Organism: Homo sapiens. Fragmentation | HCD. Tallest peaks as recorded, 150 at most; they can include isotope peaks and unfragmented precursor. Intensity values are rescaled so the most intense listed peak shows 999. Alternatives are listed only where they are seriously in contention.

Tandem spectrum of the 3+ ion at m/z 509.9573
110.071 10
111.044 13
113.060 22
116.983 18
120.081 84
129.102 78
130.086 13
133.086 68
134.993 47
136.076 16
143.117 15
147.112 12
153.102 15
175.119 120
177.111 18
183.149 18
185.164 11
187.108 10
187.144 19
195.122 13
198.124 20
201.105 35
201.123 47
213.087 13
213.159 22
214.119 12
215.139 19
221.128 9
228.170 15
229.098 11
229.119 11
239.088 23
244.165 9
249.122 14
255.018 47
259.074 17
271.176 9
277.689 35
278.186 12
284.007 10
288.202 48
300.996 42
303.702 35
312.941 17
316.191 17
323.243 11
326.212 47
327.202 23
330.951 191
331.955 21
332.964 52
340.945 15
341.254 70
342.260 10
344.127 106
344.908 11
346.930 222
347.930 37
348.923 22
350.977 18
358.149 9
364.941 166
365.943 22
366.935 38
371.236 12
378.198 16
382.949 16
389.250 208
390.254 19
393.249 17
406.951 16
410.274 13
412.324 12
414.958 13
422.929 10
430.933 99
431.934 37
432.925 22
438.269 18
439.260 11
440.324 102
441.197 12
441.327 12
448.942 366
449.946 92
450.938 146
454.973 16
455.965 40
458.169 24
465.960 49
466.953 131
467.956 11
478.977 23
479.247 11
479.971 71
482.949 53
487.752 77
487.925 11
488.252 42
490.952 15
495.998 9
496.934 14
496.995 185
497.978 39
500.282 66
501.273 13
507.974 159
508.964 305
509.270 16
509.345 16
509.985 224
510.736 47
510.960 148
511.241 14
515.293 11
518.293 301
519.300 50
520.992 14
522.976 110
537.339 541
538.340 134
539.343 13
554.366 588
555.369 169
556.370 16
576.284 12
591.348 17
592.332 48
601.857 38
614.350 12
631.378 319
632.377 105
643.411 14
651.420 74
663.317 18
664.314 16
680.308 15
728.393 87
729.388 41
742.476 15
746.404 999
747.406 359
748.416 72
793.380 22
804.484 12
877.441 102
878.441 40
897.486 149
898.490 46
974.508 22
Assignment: KVIVNPMDLETIR
Confidence: near certain, 99%
Alternative assignments: none in contention
PTMs: none | Molecular formula: C67H118N18O20S | Calculated monoisotopic mass: 1526.8490 Da | Precursor mass error: +0.7 ppm | Intensity explained: 55% | Cleavages seen: 11 of 12 | Protein: Transcription initiation factor TFIID subunit 1 (TAF1, P21675) | Location: 1563-1575 | Species: Homo sapiens | Order taken from the database: K1-V2
Assignments:
| m/z | ion |
|---|---|
| 175.119 | y1 |
| 185.164 | VI-28 internal |
| 187.144 | TI-28 internal |
| 201.105 | PM-28 internal |
| 201.123 | DL-28 internal |
| 213.159 | VI internal |
| 214.119 | VN internal |
| 215.139 | TI internal |
| 228.170 | b2 |
| 229.098 | PM internal |
| 229.119 | DL internal |
| 271.176 | y2-17 |
| 277.689 | b5^2 |
| 288.202 | y2 |
| 316.191 | y5^2 |
| 323.243 | b3-18 |
| 326.212 | b6^2 |
| 327.202 | IVN internal |
| 341.254 | b3 |
| 342.260 | b3 iso1 |
| 344.127 | PMD internal |
| 371.236 | y3-18 |
| 389.250 | y3 |
| 390.254 | y3 iso1 |
| 440.324 | b4 |
| 441.327 | b4 iso1 |
| 458.169 | NPMD internal |
| 487.752 | y8^2 |
| 488.252 | y8^2 iso1 |
| 500.282 | y4-18 |
| 518.293 | y4 |
| 519.300 | y4 iso1 |
| 537.339 | b5-17 |
| 538.340 | b5-17 iso1 |
| 539.343 | b5-17 iso2 |
| 554.366 | b5 |
| 555.369 | b5 iso1 |
| 556.370 | b5 iso2 |
| 614.350 | y5-17 |
| 631.378 | y5 |
| 632.377 | y5 iso1 |
| 651.420 | b6 |
| 728.393 | y6-18 |
| 746.404 | y6 |
| 747.406 | y6 iso1 |
| 748.416 | y6 iso2 |
| 877.441 | y7 |
| 878.441 | y7 iso1 |
| 897.486 | b8 |
| 898.490 | b8 iso1 |